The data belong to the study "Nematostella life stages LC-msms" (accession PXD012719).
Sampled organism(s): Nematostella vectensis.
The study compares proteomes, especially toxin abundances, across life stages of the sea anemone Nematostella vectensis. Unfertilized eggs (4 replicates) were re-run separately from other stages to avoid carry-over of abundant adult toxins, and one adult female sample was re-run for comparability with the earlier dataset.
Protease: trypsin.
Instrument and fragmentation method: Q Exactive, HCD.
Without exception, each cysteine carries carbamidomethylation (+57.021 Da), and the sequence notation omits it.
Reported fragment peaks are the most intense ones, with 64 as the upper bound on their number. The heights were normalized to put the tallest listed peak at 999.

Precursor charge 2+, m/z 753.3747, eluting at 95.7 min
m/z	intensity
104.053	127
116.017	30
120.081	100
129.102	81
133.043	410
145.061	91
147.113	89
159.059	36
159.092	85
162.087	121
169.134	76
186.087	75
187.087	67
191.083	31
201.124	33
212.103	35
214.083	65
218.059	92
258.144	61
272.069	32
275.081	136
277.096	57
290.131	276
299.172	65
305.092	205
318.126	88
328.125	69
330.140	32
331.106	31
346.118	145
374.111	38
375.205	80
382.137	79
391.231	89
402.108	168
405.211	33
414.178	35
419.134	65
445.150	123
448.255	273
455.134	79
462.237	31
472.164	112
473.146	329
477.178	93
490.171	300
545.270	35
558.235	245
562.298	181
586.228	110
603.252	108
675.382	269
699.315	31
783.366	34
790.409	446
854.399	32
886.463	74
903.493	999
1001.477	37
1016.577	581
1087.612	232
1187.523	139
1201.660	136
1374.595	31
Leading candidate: SGCNAIIDLNGPFK
How sure: very strong, 99%
Modifications: only the fixed ones | Formula: C65H104N18O21S | Precursor error: +0.3 ppm | Share of listed intensity explained: 72% | Bonds covered: 11 of 13 | Neutral mass: 1504.735 Da | Residues whose order the peaks leave open: S1-G2, P12-F13
Fragment assignments:
ion	m/z
immonium F	120.081
y(1)-H2O	129.102
immonium C(cam)	133.043
b(2)	145.061
y(1)	147.113
int(NA)	186.087
int(GC)	218.059
int(CN)	275.081
a(3)	277.096
int(NAI)	299.172
b(3)	305.092
int(CNA)	346.118
y(3)	391.231
b(4)-NH3	402.108
b(4)	419.134
y(4)	448.255
b(5)-H2O	472.164
b(5)-NH3	473.146
b(5)	490.171
y(5)-NH3	545.270
y(5)	562.298
b(6)-NH3	586.228
b(6)	603.252
y(6)	675.382
b(7)-NH3	699.315
y(7)	790.409
y(8)-NH3	886.463
y(8)	903.493
y(9)	1016.577
y(10)	1087.612
y(11)	1201.660